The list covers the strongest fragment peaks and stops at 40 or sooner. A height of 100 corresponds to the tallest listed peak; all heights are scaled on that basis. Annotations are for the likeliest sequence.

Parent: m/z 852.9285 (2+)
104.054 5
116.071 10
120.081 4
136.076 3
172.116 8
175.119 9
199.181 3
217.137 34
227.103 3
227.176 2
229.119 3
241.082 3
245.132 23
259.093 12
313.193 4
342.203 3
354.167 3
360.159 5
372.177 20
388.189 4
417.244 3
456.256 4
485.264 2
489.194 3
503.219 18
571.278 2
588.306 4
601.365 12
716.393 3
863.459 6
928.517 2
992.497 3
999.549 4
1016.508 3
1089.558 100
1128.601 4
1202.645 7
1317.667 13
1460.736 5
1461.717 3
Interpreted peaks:
y1: 175.119
y3: 417.244
y5: 601.365
y6: 716.393
y7: 863.459
y8: 992.497
y9: 1089.558
y10: 1202.645
y11: 1317.667
y12: 1460.736
b2: 245.132
b3: 388.189
b4: 503.219
a2: 217.137
internal LL-CO: 199.181
internal PE: 227.103
internal LL: 227.176
internal DL: 229.119
internal E(+14.02)D-H2O: 241.082
internal E(+14.02)D: 259.093
internal LE(+14.02)D-H2O: 354.167
internal LE(+14.02)D: 372.177
internal PEFD: 489.194
imm. M: 104.054
imm. F: 120.081
Best candidate: MLE(+14.02)DLPEFDALLER
Probability: 90%
PTMs: methylation on E3
Elemental formula: C76H121N17O25S
Share of listed intensity explained: 83%
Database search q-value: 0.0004
Protein's organism: Bacillus subtilis
Residues the ladder does not order: M1-L2, A10-L11, L12-E13

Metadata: The analysed material came from Bacillus subtilis subsp. subtilis str. 168. Sample details: strain: 168. The sample was digested using trypsin. The instrument in this experiment was Q Exactive.